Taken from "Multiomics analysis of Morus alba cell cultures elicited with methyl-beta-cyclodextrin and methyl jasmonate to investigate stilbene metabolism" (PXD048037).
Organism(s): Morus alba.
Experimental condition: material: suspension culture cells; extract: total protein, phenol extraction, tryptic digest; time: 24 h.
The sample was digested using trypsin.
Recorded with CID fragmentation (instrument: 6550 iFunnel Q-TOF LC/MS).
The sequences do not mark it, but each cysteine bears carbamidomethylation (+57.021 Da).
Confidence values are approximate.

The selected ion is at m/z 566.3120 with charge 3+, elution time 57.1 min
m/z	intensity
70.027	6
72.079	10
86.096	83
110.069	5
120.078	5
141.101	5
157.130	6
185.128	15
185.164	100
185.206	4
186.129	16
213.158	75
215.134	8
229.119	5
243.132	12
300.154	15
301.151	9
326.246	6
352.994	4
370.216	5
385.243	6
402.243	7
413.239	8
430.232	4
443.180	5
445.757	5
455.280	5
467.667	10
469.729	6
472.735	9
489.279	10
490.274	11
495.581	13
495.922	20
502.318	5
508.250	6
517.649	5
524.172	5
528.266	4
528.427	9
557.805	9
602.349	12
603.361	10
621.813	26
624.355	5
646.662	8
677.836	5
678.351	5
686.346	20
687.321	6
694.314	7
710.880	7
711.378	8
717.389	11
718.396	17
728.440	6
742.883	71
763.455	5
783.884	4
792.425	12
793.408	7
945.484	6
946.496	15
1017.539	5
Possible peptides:
1) LVLEVAQHLGESM[Oxidation]VR, 90%
PTMs: oxidation on M13; Monoisotopic mass: 1695.8978 Da; Error: +9.6 ppm; Backbone bonds with an ion: 8 of 14; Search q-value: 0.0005; Measured neutral mass: 1695.914 Da
Peaks accounted for:
508.250 → y4
694.314 → y6
472.735 → y8++
621.813 → y11++
686.346 → y12++
742.883 → y13++
792.425 → y14++
213.158 → b2
326.246 → b3
455.280 → b4
445.757 → b8++
677.836 → y12-NH3++
710.880 → y13-CH4SO++
185.164 → a2
229.119 → EV internal
243.132 → LE internal
72.079 → immonium V
86.096 → immonium L/I
110.069 → immonium H
711.378 → y13-CH4SO++ isotope
Probably co-isolated: LADLDLSLNR (2+), giving b2 185.128, b3 300.154, y3 402.243, b4 413.239, y4 489.279, b5 528.266, y6 717.389